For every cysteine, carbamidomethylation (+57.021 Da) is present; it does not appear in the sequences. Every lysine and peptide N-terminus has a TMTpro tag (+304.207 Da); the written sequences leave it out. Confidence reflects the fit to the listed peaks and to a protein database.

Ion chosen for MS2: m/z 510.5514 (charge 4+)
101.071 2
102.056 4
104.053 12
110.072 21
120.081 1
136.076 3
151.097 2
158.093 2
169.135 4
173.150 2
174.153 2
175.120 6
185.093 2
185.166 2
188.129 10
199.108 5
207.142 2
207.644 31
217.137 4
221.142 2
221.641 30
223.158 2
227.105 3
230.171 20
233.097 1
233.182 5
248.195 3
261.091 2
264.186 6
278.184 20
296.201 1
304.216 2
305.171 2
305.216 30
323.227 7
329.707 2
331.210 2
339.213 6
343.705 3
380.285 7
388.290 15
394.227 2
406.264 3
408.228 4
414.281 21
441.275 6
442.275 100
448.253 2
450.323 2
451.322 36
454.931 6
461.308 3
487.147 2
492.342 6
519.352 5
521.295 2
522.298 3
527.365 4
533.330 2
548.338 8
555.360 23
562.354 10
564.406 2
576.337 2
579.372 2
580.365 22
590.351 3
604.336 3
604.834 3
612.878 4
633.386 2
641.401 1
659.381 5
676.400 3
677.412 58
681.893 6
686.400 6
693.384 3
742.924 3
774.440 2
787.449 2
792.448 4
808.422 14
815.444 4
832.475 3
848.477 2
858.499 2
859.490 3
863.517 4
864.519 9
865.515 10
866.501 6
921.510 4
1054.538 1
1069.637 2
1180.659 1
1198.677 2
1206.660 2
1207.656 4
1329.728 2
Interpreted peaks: 442.275 -> b1 | 677.412 -> y3 | 451.322 -> y1 | 305.216 -> intact tag | 221.641 -> b1(2+) | 555.360 -> b2 | 580.365 -> y2 | 110.072 -> imm. H | 414.281 -> a1 | 278.184 -> b2(2+) | 808.422 -> internal MEKD | 104.053 -> imm. M | 562.354 -> y2-18 | 548.338 -> internal KD | 339.213 -> y3(2+) | 681.893 -> b6(2+) | 454.931 -> b6(3+) | 686.400 -> b3 | 199.108 -> internal PE-28 | 792.448 -> y4 | 612.878 -> y5(2+) | 408.228 -> b4(2+) | 815.444 -> b4 | 102.056 -> imm. E | 527.365 -> a2 | 227.105 -> internal PE | 343.705 -> b3(2+) | 742.924 -> y7(2+) | 787.449 -> a4 | 261.091 -> internal ME | 774.440 -> y4-18 | 233.097 -> internal ME-28
Hits:
1. HLMEKDPEK (almost certain, 99%)
Calculated monoisotopic mass: 2038.1703 Da
Mass error: +3.0 ppm
Matched intensity: 64%
Bonds covered: 8 of 8
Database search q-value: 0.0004
Protein: Calcium/calmodulin-dependent protein kinase type 1 (Camk1, Q91YS8)
Position in protein: 255-263
Observed mass: 2038.176 Da

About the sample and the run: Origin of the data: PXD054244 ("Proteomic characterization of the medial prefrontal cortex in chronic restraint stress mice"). The sample originates from Mus musculus. Sample details: material: medial prefrontal cortex. Proteolysis was carried out with trypsin. Spectrometer: Orbitrap Fusion Lumos.